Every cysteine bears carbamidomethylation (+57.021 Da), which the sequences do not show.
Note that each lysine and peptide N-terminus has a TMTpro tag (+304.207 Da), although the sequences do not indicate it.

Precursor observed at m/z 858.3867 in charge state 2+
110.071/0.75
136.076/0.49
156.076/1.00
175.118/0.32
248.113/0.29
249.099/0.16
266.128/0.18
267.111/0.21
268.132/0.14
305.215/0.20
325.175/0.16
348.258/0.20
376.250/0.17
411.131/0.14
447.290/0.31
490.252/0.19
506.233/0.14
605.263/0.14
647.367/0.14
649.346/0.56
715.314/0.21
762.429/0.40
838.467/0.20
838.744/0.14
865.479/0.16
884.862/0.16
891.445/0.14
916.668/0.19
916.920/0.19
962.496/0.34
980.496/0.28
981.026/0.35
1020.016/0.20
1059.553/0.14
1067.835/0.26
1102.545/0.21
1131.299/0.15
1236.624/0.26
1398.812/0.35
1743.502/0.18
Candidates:
1) AASDLMSYCEQH | 0.99
Bonds covered: 6 of 11; Protein match: Guanine nucleotide-binding protein G(I)/G(S)/G(O) subunit gamma-7 (GNG7, O60262); Residues: 31-42; Measured neutral mass: 1714.759 Da
Fragment ions: 110.07 imm(H), 136.08 imm(Y), 156.08 y(1), 267.11 y(2)-NH3, 305.22 tag ion, 348.26 a(1), 376.25 b(1), 411.13 SYC internal, 447.29 b(2), 649.35 b(4), 762.43 b(5), 962.50 b(7)-H2O, 980.50 b(7)

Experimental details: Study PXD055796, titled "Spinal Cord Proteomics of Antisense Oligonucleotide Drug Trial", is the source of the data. Species: Homo sapiens. Conditions of this sample: run type: fraction series; material: spinal cord tissue; extract: high-pH reversed-phase peptide fraction; fraction: 55. Enzymatic digestion was performed using trypsin. Instrument: Orbitrap Astral, HCD.